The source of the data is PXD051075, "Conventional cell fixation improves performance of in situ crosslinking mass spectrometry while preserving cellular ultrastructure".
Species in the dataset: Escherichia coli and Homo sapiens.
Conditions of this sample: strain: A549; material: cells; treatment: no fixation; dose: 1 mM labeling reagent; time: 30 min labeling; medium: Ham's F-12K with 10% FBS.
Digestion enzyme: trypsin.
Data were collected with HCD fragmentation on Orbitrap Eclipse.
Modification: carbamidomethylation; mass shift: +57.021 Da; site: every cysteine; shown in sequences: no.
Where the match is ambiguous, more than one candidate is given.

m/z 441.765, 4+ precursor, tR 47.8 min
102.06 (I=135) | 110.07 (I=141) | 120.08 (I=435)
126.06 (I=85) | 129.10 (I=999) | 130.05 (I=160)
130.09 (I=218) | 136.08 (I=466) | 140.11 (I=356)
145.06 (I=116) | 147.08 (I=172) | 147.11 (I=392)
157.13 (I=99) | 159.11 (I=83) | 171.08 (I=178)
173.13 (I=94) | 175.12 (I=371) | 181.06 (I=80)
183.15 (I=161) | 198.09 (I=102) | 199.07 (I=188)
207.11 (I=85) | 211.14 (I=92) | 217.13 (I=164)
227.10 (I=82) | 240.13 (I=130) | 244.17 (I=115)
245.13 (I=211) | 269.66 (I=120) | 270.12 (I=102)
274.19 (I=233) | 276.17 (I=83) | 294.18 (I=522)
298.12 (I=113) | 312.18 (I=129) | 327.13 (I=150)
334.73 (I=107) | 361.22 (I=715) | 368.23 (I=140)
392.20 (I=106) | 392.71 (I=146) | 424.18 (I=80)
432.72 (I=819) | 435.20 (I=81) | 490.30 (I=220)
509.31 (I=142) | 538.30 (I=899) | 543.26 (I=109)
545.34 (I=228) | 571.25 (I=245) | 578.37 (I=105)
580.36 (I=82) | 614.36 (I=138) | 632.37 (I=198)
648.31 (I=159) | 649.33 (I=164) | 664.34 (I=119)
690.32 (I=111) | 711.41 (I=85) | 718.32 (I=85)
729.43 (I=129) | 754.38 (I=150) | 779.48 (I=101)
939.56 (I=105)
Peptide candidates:
1. ESLKPAAKPLPSK[Propionyl]SVR (0.40)
2. anything else (0.60)
Observed mass: 1763.031 Da
Peak annotations:
ion	m/z
a1	102.06
y1	175.12
b2-H2O	199.07
internal-PAA	240.13
y2	274.19
y3	361.22
internal-KPAA	368.23
b10-H2O 2+	509.31
y4	545.34
internal-PAAKPL	578.37
y5-H2O	614.36
y5	632.37
y6-H2O	711.41
y6	729.43
y8	939.56